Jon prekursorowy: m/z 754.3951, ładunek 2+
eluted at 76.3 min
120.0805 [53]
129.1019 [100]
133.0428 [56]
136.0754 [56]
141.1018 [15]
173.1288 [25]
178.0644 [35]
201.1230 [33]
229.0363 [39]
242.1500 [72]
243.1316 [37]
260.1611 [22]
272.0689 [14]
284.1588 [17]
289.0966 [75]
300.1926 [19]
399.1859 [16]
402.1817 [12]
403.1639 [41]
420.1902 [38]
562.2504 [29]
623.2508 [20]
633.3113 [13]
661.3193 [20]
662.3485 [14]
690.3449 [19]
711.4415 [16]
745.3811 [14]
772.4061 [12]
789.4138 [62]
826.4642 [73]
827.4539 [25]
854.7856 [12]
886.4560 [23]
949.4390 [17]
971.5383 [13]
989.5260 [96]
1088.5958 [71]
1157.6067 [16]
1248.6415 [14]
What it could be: {"SLVKPSVDYVC[Carbamidomethyl]QL": "99%"}
Modifications: carbamidomethylation on C11
Monoisotopic mass: 1506.7752 Da
Precursor error: +0.3 ppm
Share of listed intensity explained: 63%
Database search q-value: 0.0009
Protein: Glutathione S-transferase LANCL1 (LANCL1, O43813)
Residues: 242-254
Organism: Homo sapiens
Order not fixed by the main ion series: S1-L2, K4-V7, Q12-L13
Explained peaks:
m/z 133.0428: Imm-C(cam)
m/z 136.0754: Imm-Y
m/z 173.1288: a2
m/z 201.1230: b2
m/z 242.1500: y2-H2O
m/z 243.1316: y2-NH3
m/z 260.1611: y2
m/z 284.1588: PSV internal
m/z 289.0966: C[Carbamidomethyl]Q internal
m/z 300.1926: b3
m/z 399.1859: PSVD internal
m/z 402.1817: y3-H2O
m/z 403.1639: y3-NH3
m/z 420.1902: y3
m/z 562.2504: PSVDY internal
m/z 661.3193: PSVDYV internal
m/z 711.4415: b7
m/z 745.3811: precursor-H2O(2+)
m/z 826.4642: b8
m/z 989.5260: b9
m/z 1088.5958: b10
m/z 1248.6415: b11

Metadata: In terms of species, the sample is from Homo sapiens. Experimental condition: material: frontal cortex; clinical group: Alzheimer's disease. The digestion used Lys-N. Tandem mass spectra were obtained on Orbitrap Eclipse by means of HCD fragmentation.